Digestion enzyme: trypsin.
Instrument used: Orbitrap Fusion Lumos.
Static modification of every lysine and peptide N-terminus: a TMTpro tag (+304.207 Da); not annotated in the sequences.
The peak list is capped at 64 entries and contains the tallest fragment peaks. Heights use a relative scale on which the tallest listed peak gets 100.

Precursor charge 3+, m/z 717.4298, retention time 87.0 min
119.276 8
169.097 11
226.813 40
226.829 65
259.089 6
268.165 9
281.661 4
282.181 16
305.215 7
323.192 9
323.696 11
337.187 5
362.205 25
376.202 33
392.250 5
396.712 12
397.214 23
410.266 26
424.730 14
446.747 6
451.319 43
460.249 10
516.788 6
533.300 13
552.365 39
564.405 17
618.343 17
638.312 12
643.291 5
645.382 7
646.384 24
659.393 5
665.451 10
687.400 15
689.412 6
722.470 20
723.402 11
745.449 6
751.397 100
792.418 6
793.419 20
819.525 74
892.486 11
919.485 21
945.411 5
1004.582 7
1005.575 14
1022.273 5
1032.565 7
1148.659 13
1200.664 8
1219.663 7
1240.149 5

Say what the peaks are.
y1 +K 451.319
y2 +T 552.365
y3 +L 665.451
y4 +G 722.470
y5 +P 819.525
y5++ 410.266
b3 +EM[Oxidation]G 638.312
b4 +I 751.397
b6 +PA 919.485
b7 +I 1032.565
b4-CH4SO 687.400
b9-H2O 1200.664
a4 723.402
internal GIP 268.165
internal IPA 282.181
whole tag 305.215

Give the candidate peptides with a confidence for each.
1. EM[Oxidation]GIPAIVSIPGLTK, high, 99%
Another precursor seems to contribute: GGNLM[Oxidation]VLPLDQMLK (3+, m/z 718.42): b3 533.300, y2 564.405, b4 646.384, b5 793.419, b6 892.486, b7 1005.575, y7 1148.659